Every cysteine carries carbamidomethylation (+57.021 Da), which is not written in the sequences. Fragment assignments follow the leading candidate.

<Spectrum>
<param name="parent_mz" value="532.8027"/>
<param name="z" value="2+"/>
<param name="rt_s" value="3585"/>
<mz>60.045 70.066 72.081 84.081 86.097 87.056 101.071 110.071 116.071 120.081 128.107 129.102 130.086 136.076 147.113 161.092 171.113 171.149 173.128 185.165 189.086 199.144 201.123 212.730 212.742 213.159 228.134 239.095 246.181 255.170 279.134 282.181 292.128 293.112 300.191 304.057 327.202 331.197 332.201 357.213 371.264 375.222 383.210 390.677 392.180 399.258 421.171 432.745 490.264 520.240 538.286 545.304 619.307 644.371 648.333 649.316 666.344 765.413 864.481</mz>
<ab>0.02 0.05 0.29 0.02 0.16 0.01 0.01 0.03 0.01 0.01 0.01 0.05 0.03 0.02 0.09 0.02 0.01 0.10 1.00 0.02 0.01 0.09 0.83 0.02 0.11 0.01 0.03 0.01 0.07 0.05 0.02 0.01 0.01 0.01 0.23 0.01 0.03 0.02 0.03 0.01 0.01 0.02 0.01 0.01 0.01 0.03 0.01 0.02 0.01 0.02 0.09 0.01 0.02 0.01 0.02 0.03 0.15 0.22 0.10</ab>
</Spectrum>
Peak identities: a1 60.045, immonium V 72.081, immonium K-NH3 84.081, immonium L/I 86.097, immonium Q 101.071, y1-H2O 129.102, y1-NH3 130.086, immonium Y 136.076, y1 147.113, internal VV-CO 171.149, a2 173.128, internal LV-CO 185.165, internal VV 199.144, b2 201.123, internal LV 213.159, internal VQ 228.134, y2 246.181, b3-H2O 282.181, internal QY 292.128, internal YE 293.112, b3 300.191, internal VVQ 327.202, y3-H2O 357.213, a4 371.264, y3 375.222, y6++ 383.210, internal YEV 392.180, b4 399.258, internal QYE 421.171, y7++ 432.745, internal VVQY 490.264, internal VQYE 520.240, y4 538.286, y5-H2O 648.333, y5-NH3 649.316, y5 666.344, y6 765.413, y7 864.481
Match: SLVVQYEVK 0.99
Monoisotopic mass: 1063.5914 Da
Intensity explained: 89%
Bond coverage: 7 of 8
Neutral mass: 1063.591 Da
Order not shown by the fragments: S1-L2

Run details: The sample originates from Cryptococcus neoformans VNI. Peptides were produced with trypsin as the protease. Run on Q Exactive HF.